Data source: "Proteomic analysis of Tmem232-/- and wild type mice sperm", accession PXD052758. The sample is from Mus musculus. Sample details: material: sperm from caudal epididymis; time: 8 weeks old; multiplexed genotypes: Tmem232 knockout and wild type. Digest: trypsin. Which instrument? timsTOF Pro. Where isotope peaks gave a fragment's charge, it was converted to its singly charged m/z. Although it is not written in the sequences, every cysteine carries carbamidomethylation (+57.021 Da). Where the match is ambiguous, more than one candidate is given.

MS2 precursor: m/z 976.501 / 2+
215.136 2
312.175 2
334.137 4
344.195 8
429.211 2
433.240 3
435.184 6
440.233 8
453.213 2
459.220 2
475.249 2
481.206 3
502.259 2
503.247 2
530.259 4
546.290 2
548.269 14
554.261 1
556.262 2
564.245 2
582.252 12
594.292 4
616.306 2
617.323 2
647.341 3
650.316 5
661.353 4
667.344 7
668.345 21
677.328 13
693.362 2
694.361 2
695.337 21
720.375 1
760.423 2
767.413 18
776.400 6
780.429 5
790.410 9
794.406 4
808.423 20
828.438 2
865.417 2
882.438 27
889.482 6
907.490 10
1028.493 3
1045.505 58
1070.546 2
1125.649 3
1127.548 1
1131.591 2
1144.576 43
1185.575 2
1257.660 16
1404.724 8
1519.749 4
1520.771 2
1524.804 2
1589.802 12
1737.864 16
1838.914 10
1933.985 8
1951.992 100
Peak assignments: [(312.175, "y2"), (440.233, "y3"), (668.345, "y5"), (767.413, "y6"), (882.438, "y7"), (1045.505, "y8"), (1144.576, "y9"), (1257.660, "y10"), (1404.724, "y11"), (1519.749, "y12"), (1737.864, "y14"), (1838.914, "y15"), (215.136, "b2"), (433.240, "b4"), (548.269, "b5"), (695.337, "b6"), (808.423, "b7"), (907.490, "b8"), (1070.546, "b9"), (1185.575, "b10"), (865.417, "y7-17"), (1028.493, "y8-17"), (1127.548, "y9-17"), (694.361, "y11-17^2"), (344.195, "b3-18"), (530.259, "b5-18"), (677.328, "b6-18"), (790.410, "b7-18"), (889.482, "b8-18"), (667.344, "a6"), (780.429, "a7"), (1951.992, "p"), (334.137, "internal FAD"), (435.184, "internal TFAD"), (481.206, "internal FADF")]
Proposed sequence: ITFADFLVYDVLDQHR
Confidence: very high, 99%
Theoretical neutral mass: 1950.9840 Da; Bond coverage: 12 of 15; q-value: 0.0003; Taxon: Mus musculus